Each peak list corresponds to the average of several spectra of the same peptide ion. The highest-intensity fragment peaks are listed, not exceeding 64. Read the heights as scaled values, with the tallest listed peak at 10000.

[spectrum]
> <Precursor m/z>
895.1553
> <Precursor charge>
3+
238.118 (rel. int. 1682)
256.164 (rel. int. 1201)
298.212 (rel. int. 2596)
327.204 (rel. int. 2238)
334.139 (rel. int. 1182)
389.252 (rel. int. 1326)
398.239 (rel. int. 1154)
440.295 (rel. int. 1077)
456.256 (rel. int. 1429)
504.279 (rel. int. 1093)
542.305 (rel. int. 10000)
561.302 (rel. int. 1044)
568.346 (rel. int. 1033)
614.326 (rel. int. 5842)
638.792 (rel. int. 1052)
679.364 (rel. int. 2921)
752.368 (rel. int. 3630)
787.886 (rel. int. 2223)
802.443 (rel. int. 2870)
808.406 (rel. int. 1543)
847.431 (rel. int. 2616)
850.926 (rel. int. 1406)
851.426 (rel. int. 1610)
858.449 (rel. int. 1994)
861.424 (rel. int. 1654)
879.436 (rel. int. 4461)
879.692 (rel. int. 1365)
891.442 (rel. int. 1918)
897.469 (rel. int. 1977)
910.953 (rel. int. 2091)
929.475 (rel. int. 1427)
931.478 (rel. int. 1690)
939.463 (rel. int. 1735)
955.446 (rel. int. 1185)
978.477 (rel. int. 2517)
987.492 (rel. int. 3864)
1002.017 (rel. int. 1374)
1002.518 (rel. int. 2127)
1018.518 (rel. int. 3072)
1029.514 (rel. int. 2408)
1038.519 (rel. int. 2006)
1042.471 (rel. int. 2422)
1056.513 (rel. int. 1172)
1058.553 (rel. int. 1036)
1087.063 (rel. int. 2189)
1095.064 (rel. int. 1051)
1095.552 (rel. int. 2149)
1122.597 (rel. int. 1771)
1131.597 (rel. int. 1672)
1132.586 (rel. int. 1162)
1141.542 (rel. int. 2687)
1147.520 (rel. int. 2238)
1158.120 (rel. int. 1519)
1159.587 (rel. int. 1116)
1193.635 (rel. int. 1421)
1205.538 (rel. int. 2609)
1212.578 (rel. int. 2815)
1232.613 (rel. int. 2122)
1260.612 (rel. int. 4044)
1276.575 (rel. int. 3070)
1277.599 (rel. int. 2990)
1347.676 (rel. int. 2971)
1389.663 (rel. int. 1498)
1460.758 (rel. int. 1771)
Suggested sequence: AILAAAGIAEDVKISELSEGQIDTLR - 99%
Explained intensity: 27%
Organism: Escherichia coli
Residues the ladder does not order: A1-L3, A9-K13, S15-E16, G20-I22, T24-R26
Interpreted peaks:
internal LAA	256.164
b3	298.212
internal LAAA	327.204
y3	389.252
b5	440.295
y4	504.279
b7	568.346
y7	802.443
y8	931.478
y18++	1002.017
y18++ iso1	1002.518
y9	1018.518
y19++	1058.553
y20++	1087.063
y21++	1122.597
y10	1131.597
y10 iso1	1132.586
y22++	1158.120
y23++	1193.635
y12	1347.676
y13	1460.758

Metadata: The material is from Escherichia coli. Fragment ions were generated by HCD.